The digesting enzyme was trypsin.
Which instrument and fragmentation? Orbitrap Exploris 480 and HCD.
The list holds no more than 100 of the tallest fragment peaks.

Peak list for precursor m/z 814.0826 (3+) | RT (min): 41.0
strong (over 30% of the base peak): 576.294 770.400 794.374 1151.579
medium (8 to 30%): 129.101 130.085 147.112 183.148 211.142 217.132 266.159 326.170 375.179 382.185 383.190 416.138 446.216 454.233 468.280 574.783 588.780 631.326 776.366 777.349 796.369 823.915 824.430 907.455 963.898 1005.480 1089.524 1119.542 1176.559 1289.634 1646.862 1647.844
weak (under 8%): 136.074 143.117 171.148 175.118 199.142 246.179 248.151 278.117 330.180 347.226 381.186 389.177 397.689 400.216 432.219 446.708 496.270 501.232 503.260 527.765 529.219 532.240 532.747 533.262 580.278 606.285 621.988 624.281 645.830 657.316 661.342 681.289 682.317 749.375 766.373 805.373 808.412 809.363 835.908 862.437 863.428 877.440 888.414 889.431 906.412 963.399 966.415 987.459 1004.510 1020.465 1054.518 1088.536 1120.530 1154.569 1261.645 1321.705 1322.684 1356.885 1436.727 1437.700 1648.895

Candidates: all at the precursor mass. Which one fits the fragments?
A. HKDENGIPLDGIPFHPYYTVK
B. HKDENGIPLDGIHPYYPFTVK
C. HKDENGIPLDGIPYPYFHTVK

Which one? A, HKDENGIPLDGIPFHPYYTVK. b and y ion matches: 26 for A, 21 for B and 24 for C.

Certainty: secure, 99%
Marked peaks: y1-H2O = 129.101; y1-NH3 = 130.085; immonium Y = 136.074; y1 = 147.112; internal IP-CO = 183.148; internal IP = 211.142; y2 = 246.179; b2-H2O = 248.151; b2 = 266.159; internal PLD = 326.170; y3 = 347.226; b3 = 381.186; internal PFH = 382.185; internal PLDG = 383.190; b7-NH3++ = 389.177; b7++ = 397.689; internal DENG = 416.138; b8++ = 446.216; y7++ = 454.233; internal PLDGI = 496.270; y8++ = 527.765; y9++ = 576.294; b11-NH3++ = 580.278; b11++ = 588.780; y11++ = 661.342; b6 = 681.289; a7 = 766.373; y6 = 770.400; b7-H2O = 776.366; b7-NH3 = 777.349; b7 = 794.374; p-NH3+++ = 808.412; y14++ = 823.915; b15++ = 835.908; y7 = 907.455; b9 = 1004.510; y8 = 1054.518; b19-NH3++ = 1089.524; b10 = 1119.542; y9 = 1151.579; b11 = 1176.559; a12 = 1261.645; b12 = 1289.634; y11 = 1321.705; y12 = 1436.727; y14 = 1646.862